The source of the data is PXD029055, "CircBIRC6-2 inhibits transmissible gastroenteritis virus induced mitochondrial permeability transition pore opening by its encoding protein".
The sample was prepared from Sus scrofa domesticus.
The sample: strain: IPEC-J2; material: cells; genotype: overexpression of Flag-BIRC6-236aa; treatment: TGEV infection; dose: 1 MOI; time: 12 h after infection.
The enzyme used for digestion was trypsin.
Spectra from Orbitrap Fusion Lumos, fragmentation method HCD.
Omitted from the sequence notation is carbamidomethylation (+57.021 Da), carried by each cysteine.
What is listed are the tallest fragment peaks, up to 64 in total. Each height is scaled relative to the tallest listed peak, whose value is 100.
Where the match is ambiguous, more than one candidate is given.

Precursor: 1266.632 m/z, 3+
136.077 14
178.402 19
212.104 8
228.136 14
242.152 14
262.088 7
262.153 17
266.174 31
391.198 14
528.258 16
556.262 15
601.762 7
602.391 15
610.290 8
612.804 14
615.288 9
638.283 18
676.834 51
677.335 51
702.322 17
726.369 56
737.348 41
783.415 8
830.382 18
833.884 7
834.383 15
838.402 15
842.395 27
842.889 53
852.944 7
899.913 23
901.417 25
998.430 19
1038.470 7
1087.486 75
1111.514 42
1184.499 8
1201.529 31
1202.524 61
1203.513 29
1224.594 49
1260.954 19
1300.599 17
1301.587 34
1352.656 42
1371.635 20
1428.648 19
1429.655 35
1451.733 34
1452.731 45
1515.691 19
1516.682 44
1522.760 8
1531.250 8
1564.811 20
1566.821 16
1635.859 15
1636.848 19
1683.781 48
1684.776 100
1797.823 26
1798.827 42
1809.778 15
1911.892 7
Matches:
#1 LEEEHVTCLLQVLASYINPASGAVNGEAQSSHESR isolated at M+2, 65%
#2 LEEEHVTCLLQVLASYIN[Deamidated]PASGAVNGEAQSSHESR isolated at M+1, 30%
#3 LEEEHVTCLLQVLASYINPASGAVN[Deamidated]GEAQSSHESR isolated at M+1, 5%
The 1 Da shift has two readings: isotope or deamidation.
Observed mass: 3796.874 Da (M+2 peak)
Peak annotations under the best match: 1684.78 y17 13C, 1087.49 y10, 1202.52 y11 13C, 726.37 b12(2+), 842.89 y17(2+) 13C, 677.34 b11(2+) 13C, 676.83 b11(2+), 1224.59 b10, 1683.78 y17, 1452.73 b12 13C, 1516.68 y15 13C, 1352.66 b11, 1111.51 b9, 1798.83 y18 13C, 737.35 b6, 1429.66 y14 13C, 1451.73 b12, 1201.53 y11, 842.40 y17(2+), 1797.82 y18, 901.42 y8, 1564.81 b13, 1371.64 y13, 1515.69 y15, 998.43 b8, 1428.65 y14, 638.28 b5, 830.38 y7, 702.32 y6, 262.15 y2, 1300.60 y12, 528.26 y4, 834.38 y17-NH3(2+) 13C, 1635.86 b14, 838.40 b7, 556.26 b9(2+), 136.08 immonium Y, 228.14 internal QV, 242.15 internal LQ, 612.80 b10(2+), 391.20 y3, 615.29 y5, 212.10 internal NP, 610.29 a5, 1184.50 y11-NH3, 852.94 b15-H2O(2+), 262.09 internal TC, 833.88 y17-NH3(2+)